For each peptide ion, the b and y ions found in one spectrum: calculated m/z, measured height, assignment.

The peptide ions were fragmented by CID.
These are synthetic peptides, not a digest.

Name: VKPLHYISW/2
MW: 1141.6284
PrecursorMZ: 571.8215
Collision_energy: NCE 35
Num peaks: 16
205.10 140 y1
228.17 170 b2
292.13 320 y2
405.21 30 y3
409.71 10 y6^2
426.26 20 b7^2
438.31 20 b4
458.24 40 y7^2
469.78 250 b8^2
522.29 80 y8^2
705.34 100 y5
738.43 50 b6
818.42 10 y6
851.51 370 b7
915.47 999 y7
938.55 170 b8

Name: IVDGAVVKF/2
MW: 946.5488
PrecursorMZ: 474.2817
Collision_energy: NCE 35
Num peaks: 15
166.09 20 y1
213.16 260 b2
294.18 50 y2
328.19 10 b3
393.25 40 y3
417.74 20 y8^2
456.25 20 b5
492.32 20 y4
555.31 30 b6
563.36 20 y5
620.38 20 y6
654.38 50 b7
735.40 999 y7
782.48 30 b8
834.47 50 y8

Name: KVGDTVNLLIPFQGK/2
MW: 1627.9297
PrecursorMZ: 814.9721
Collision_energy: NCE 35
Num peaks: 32
332.19 30 y3
400.22 50 b4
401.74 20 y7^2
470.78 10 b9^2
479.26 30 y4
501.27 30 b5
515.31 10 y9^2
576.31 949 y5
600.34 70 b6
615.37 30 y11^2
649.38 40 b12^2
689.40 180 y6
701.39 30 y13^2
713.41 40 b13^2
714.38 40 b7
741.92 40 b14^2
750.92 90 y14^2
802.48 190 y7
827.46 60 b8
915.57 60 y8
940.55 180 b9
1029.61 130 y9
1053.63 999 b10
1128.68 40 y10
1150.68 20 b11
1229.73 90 y11
1297.75 50 b12
1344.75 10 y12
1401.77 80 y13
1425.81 60 b13
1482.83 20 b14
1500.84 50 y14

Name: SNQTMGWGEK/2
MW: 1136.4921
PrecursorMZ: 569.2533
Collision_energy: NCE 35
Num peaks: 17
202.08 216 b2
276.16 40 y2
330.14 149 b3
333.18 621 y3
431.19 230 b4
468.72 594 y8^2
519.26 189 y4
525.74 108 y9^2
562.23 135 b5
576.28 554 y5
619.25 40 b6
707.32 688 y6
805.33 243 b7
808.37 999 y7
862.35 40 b8
936.42 661 y8
991.39 135 b9

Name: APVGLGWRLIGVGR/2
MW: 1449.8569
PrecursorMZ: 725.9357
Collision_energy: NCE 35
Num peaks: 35
232.14 137 y2
268.17 118 b3
325.19 215 b4
331.21 78 y3
385.75 215 y7^2
388.23 627 y4
419.24 78 b8^2
438.27 235 b5
475.78 59 b9^2
478.79 118 y8^2
495.29 98 b6
501.31 529 y5
507.30 255 y9^2
532.32 78 b10^2
560.83 196 b11^2
563.85 137 y10^2
592.36 607 y11^2
610.37 157 b12^2
614.40 999 y6
638.88 176 b13^2
641.89 411 y12^2
681.37 744 b7
690.42 646 y13^2
770.50 78 y7
837.47 509 b8
950.56 333 b9
956.58 59 y8
1013.60 98 y9
1063.64 744 b10
1120.66 313 b11
1126.68 59 y10
1183.71 137 y11
1219.73 509 b12
1276.75 842 b13
1282.77 20 y12